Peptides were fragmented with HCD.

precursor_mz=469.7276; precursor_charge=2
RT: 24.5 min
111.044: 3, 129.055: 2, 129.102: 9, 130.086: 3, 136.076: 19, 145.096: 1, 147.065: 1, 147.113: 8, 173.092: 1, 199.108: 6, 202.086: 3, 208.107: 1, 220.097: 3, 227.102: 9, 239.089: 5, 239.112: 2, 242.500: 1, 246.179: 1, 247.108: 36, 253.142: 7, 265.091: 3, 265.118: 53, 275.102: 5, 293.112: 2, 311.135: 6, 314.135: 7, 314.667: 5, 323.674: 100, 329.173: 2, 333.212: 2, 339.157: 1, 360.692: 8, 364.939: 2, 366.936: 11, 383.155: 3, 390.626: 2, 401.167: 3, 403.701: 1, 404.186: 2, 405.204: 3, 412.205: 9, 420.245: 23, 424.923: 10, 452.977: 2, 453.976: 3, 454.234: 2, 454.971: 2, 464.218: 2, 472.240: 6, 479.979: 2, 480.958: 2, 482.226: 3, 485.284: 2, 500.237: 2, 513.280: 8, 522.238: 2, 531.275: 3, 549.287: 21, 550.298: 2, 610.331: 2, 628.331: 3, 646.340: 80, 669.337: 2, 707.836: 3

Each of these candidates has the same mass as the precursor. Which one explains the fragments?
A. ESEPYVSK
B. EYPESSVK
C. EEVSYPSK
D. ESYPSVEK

Pick B, EYPESSVK. Count the b and y ions that match: 3 for A, 9 for B, 2 for C and 2 for D.

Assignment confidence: very high, 99%
Matched peaks: [(129.102, "y1-H2O+"), (130.086, "y1-NH3+"), (136.076, "immonium Y"), (147.113, "y1+"), (199.108, "internal PE-CO"), (227.102, "internal PE"), (246.179, "y2+"), (265.118, "a2+"), (275.102, "b2-H2O+"), (293.112, "b2+"), (314.135, "internal PES"), (314.667, "y6-H2O++"), (323.674, "y6++"), (333.212, "y3+"), (401.167, "internal PESS"), (405.204, "y7++"), (420.245, "y4+"), (500.237, "internal PESSV"), (531.275, "y5-H2O+"), (549.287, "y5+"), (628.331, "y6-H2O+"), (646.340, "y6+")]